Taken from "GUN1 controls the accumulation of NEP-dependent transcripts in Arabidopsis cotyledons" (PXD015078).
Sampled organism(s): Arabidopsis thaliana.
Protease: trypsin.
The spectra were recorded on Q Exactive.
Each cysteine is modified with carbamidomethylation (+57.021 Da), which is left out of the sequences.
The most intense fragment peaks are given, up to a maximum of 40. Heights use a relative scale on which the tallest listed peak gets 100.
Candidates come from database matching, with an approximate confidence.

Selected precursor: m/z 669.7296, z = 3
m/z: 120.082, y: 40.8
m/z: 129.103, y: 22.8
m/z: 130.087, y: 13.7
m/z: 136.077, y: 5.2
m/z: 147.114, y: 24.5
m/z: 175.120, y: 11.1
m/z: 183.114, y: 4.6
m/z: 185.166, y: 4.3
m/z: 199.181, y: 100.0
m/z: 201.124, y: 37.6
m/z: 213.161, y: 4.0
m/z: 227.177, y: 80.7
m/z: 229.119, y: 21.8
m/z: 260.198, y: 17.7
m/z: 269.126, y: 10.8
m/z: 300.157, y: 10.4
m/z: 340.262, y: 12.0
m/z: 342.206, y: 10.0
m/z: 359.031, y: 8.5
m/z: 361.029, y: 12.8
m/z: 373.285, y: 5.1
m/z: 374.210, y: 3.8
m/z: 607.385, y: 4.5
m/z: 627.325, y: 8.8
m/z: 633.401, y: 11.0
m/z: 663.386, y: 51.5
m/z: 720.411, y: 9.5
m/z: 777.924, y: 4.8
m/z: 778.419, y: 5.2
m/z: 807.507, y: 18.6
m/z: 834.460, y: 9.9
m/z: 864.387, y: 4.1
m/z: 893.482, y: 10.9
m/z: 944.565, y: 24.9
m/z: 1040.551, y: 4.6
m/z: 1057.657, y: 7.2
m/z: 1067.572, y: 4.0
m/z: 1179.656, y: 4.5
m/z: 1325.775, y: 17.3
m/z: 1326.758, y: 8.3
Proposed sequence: LLLLDNPGNIHSISFLLK
Conf.: near certain, 99%
Also possible: none found
Modifications: none; Chemical formula: C94H155N23O25; Calculated mass: 2006.1564 Da; Bonds covered: 12 of 17; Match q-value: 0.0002; Residues the ladder does not order: P7-N9, S12-I13, S14-F15
Peak identities:
m/z: 120.082, y: 40.8, annotation: immonium F
m/z: 129.103, y: 22.8, annotation: y1-H2O+
m/z: 130.087, y: 13.7, annotation: y1-NH3+
m/z: 136.077, y: 5.2, annotation: unassigned
m/z: 147.114, y: 24.5, annotation: y1+
m/z: 175.120, y: 11.1, annotation: unassigned
m/z: 183.114, y: 4.6, annotation: internal-SI-H2O
m/z: 185.166, y: 4.3, annotation: unassigned
m/z: 199.181, y: 100.0, annotation: a2+
m/z: 201.124, y: 37.6, annotation: internal-SI
m/z: 213.161, y: 4.0, annotation: unassigned
m/z: 227.177, y: 80.7, annotation: b2+
m/z: 229.119, y: 21.8, annotation: internal-LD
m/z: 260.198, y: 17.7, annotation: y2+
m/z: 269.126, y: 10.8, annotation: internal-NPG
m/z: 300.157, y: 10.4, annotation: unassigned
m/z: 340.262, y: 12.0, annotation: b3+
m/z: 342.206, y: 10.0, annotation: internal-LLD
m/z: 359.031, y: 8.5, annotation: unassigned
m/z: 361.029, y: 12.8, annotation: unassigned
m/z: 373.285, y: 5.1, annotation: y3+
m/z: 374.210, y: 3.8, annotation: unassigned
m/z: 607.385, y: 4.5, annotation: y5+
m/z: 627.325, y: 8.8, annotation: unassigned
m/z: 633.401, y: 11.0, annotation: unassigned
m/z: 663.386, y: 51.5, annotation: y12++
m/z: 720.411, y: 9.5, annotation: y13++
m/z: 777.924, y: 4.8, annotation: y14++
m/z: 778.419, y: 5.2, annotation: y14++ 13C
m/z: 807.507, y: 18.6, annotation: y7+
m/z: 834.460, y: 9.9, annotation: y15++
m/z: 864.387, y: 4.1, annotation: unassigned
m/z: 893.482, y: 10.9, annotation: unassigned
m/z: 944.565, y: 24.9, annotation: y8+
m/z: 1040.551, y: 4.6, annotation: unassigned
m/z: 1057.657, y: 7.2, annotation: y9+
m/z: 1067.572, y: 4.0, annotation: unassigned
m/z: 1179.656, y: 4.5, annotation: unassigned
m/z: 1325.775, y: 17.3, annotation: y12+
m/z: 1326.758, y: 8.3, annotation: unassigned